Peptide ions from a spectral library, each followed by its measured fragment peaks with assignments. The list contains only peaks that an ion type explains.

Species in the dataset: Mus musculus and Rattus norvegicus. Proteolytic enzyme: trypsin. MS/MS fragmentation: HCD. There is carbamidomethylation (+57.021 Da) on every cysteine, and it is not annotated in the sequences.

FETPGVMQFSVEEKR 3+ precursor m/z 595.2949
101.071   9.4 [immonium Q]
102.055   14.8 [immonium E]
104.053   17.4 [immonium M]
120.081   100.0 [immonium F]
175.119   39.3 [y1]
249.123   58.6 [a2]
254.150   38.0 [int. PGV]
277.118   65.5 [b2]
303.213   15.9 [y2]
378.166   12.9 [b3]
469.573   10.5 [y12³⁺]
469.907   12.1 [y12³⁺ 13C]
561.298   16.2 [y4]
577.285   9.1 [y9²⁺]
655.333   12.7 [y11²⁺]
703.856   48.4 [y12²⁺]
747.398   35.4 [y6]
754.386   11.9 [y13²⁺]
894.467   30.9 [y7]
1022.520   20.0 [y8]
1153.571   22.4 [y9]
1154.560   14.4 [y9 13C]
Estimated probability: 0.99